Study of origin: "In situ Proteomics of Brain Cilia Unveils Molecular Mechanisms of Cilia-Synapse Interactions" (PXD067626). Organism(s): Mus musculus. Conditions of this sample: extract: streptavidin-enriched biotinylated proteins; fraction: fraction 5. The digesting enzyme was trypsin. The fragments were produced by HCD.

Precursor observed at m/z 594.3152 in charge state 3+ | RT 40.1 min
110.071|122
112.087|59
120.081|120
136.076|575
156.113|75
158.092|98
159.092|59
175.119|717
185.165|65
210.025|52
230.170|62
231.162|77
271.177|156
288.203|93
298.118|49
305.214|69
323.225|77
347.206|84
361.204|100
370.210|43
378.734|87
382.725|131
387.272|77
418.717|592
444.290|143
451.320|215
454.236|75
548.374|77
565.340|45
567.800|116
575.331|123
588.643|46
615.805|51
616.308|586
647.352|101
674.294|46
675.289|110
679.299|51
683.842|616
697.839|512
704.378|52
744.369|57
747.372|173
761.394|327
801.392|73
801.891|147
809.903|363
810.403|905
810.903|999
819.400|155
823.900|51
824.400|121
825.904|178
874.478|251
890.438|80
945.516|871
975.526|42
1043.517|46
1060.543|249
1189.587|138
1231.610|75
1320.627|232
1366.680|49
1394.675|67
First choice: (tmtpro)-RMEDALD(-h2o)NYVIR
Conf.: 0.90
Molecular formula: C71[13C]7H126N20[15N]2O23S
Theoretical neutral mass: 1779.9262 Da
Mass error: -1.4 ppm
Intensity explained: 56%
Bond coverage: 10 of 11
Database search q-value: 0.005
Source protein: Propionyl-CoA carboxylase alpha chain, mitochondrial (Pcca, Q91ZA3)
Location: 461-472
Protein's organism: Mus musculus
Measured neutral mass: 1779.924 Da
Peak annotations: 175.119 is y1, 288.203 is y2, 387.272 is y3, 761.394 is y6, 874.478 is y7, 945.516 is y8, 1060.543 is y9, 1189.587 is y10, 1320.627 is y11, 231.162 is b1++, 361.204 is b3++, 418.717 is b4++, 454.236 is b5++, 1231.610 is b8, 616.308 is b8++, 1394.675 is b9, 697.839 is b9++, 747.372 is b10++, 158.092 is y1-NH3, 271.177 is y2-NH3, 647.352 is y5-NH3, 744.369 is y6-NH3, 1043.517 is y9-NH3, 575.331 is b2-NH3, 704.378 is b3-NH3, 819.400 is b4-NH3, 890.438 is b5-NH3, 1366.680 is a9, 588.643 is precursor-NH3+++, 112.087 is imm(R-NH3), 136.076 is imm(Y), 305.214 is tag ion